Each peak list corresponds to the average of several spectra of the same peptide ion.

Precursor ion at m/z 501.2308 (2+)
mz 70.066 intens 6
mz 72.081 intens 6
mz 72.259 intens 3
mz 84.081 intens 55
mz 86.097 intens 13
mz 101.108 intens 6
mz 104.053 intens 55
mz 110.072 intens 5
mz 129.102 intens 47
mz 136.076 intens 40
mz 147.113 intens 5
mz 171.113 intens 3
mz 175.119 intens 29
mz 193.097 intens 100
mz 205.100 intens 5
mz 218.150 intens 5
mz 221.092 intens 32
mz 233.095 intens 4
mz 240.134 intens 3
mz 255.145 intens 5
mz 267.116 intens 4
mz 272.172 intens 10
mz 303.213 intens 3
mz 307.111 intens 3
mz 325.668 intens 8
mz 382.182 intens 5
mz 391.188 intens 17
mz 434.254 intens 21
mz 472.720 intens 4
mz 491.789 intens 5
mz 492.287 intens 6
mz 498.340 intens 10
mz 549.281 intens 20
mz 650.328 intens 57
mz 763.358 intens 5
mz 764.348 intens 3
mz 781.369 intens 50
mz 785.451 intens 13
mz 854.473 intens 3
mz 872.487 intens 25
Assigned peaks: 175.119 (y1+ +R) | 303.213 (y2+ +K) | 434.254 (y3+ +M) | 549.281 (y4+ +D) | 650.328 (y5+ +T) | 325.668 (y5++) | 781.369 (y6+ +M) | 391.188 (y6++) | 472.720 (y7++ +Y) | 221.092 (b2+ +GY) | 763.358 (y6-H2O+) | 764.348 (y6-NH3+) | 382.182 (y6-H2O++) | 193.097 (a2+) | 205.100 (int. MT-CO) | 233.095 (int. MT) | 84.081 (imm. K-NH3) | 101.108 (imm. K) | 104.053 (imm. M) | 136.076 (imm. Y)
Leading candidate: GYMTDMKR
How sure: confident
Explained intensity: 74%
Bonds covered: 7 of 7
Species: Escherichia coli

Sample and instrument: Sample origin: Escherichia coli. The fragmentation method was HCD.